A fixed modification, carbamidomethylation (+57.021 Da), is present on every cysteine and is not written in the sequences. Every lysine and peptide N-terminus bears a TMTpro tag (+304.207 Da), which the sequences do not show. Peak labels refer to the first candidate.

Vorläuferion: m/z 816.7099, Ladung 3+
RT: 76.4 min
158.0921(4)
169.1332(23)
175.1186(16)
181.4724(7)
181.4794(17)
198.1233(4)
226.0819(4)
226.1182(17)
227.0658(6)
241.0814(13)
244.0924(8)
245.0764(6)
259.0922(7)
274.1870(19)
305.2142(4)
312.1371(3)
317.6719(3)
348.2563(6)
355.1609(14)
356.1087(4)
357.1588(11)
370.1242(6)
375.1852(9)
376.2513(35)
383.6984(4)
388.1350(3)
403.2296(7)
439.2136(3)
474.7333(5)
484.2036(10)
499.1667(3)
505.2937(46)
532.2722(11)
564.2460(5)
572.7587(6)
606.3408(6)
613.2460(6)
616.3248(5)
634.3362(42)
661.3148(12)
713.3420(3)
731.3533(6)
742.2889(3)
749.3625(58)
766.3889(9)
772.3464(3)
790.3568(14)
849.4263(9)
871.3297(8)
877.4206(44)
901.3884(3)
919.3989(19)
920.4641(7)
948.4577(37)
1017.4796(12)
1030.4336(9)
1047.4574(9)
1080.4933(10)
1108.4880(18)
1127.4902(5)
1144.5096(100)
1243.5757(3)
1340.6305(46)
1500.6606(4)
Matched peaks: 158.09 y1-17; 175.12 y1; 198.12 int PQ-28; 226.12 int PQ; 227.07 int ED-18; 241.08 int EE-18; 244.09 int DQ; 245.08 int ED; 259.09 int EE; 274.19 y2; 305.21 intact tag; 348.26 a1; 355.16 int PQE; 357.16 int CPV; 370.12 int EEE-18; 376.25 b1; 388.14 int EEE; 403.23 y3; 484.20 int PQEE; 505.29 b2; 532.27 y4; 564.25 y9-17^2; 572.76 y9^2; 606.34 a3; 613.25 int PQEEE; 616.32 b3-18; 634.34 b3; 661.31 y5; 731.35 b4-18; 742.29 int PQEEEE; 749.36 b4; 772.35 y6-18; 790.36 y6; 849.43 a5; 877.42 b5; 901.39 y7-18; 919.40 y7; 920.46 a6; 948.46 b6; 1030.43 y8-17; 1047.46 y8; 1080.49 a7; 1108.49 b7; 1127.49 y9-17; 1144.51 y9; 1243.58 y10; 1340.63 y11; 1500.66 y12
Potential peptides:
1) AEEDQACPVPQEEEEEVR [99%]
Molecular formula: C94[13C]7H159N25[15N]2O41S | Calculated monoisotopic mass: 2447.1083 Da | Matched intensity: 86% | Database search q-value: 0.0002 | Taxon: Mus musculus | Order taken from the database: none

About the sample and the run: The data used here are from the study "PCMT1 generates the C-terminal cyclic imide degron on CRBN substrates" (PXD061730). Organisms in this study: Homo sapiens and Mus musculus. Sample conditions: run type: fraction series; material: hippocampus; tmt channels: wild type and Crbn knockout mice (4 each); fraction: 4. The digestion used trypsin. Acquisition details: instrument Orbitrap Eclipse, fragmentation HCD.